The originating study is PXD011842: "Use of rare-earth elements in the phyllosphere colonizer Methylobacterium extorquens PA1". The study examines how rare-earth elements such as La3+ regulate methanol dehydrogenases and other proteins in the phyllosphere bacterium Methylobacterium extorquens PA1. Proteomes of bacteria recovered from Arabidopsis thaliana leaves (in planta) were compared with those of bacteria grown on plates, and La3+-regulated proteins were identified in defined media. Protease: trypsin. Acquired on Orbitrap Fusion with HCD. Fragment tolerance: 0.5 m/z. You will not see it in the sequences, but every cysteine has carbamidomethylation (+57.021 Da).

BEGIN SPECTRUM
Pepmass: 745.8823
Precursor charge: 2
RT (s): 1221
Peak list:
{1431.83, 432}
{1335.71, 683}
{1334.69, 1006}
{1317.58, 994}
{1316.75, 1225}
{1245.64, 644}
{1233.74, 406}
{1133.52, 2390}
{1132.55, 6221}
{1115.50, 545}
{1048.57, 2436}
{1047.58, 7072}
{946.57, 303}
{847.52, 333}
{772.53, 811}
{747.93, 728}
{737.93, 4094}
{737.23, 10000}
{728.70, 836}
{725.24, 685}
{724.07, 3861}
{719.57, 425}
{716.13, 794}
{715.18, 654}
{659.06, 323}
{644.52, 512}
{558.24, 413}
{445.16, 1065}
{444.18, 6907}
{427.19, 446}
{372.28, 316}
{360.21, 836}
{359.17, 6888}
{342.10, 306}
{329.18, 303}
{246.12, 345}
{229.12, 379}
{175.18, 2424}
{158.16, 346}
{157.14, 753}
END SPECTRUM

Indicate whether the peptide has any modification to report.
Negative.

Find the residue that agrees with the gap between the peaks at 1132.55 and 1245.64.
The separation is 113.09, consistent with leucine or isoleucine (L/I) at residue mass 113.08.

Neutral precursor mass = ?
Computed: 1489.750 Da. Method: (m/z − 1.00728) × 2.

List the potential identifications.
RTADTVQGSTDLAR (secure, 99%)

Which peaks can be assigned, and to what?
737.23	prec-H2O++
1047.58	y10+
444.18	b4+
359.17	y3+
1132.55	b11+
1048.57	y10+ isotope
175.18	y1+
1133.52	b11+ isotope
1316.75	b13+
445.16	b4+ isotope
1334.69	y13+
1317.58	b13+ isotope
772.53	b7+
157.14	y1-H2O+
1335.71	y13+ isotope
1245.64	b12+
1115.50	b11-NH3+
427.19	b4-NH3+
719.57	y7+
1233.74	y12+
229.12	y2-NH3+
246.12	y2+
847.52	y8+
329.18	b3+
946.57	y9+

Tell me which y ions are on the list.
y1, y2, y3, y7, y8, y9, y10, y12 and y13.

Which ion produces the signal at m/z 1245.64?
The ion b12+ accounts for m/z 1245.64: the first 12 residues (RTADTVQGSTDL), charge 1+.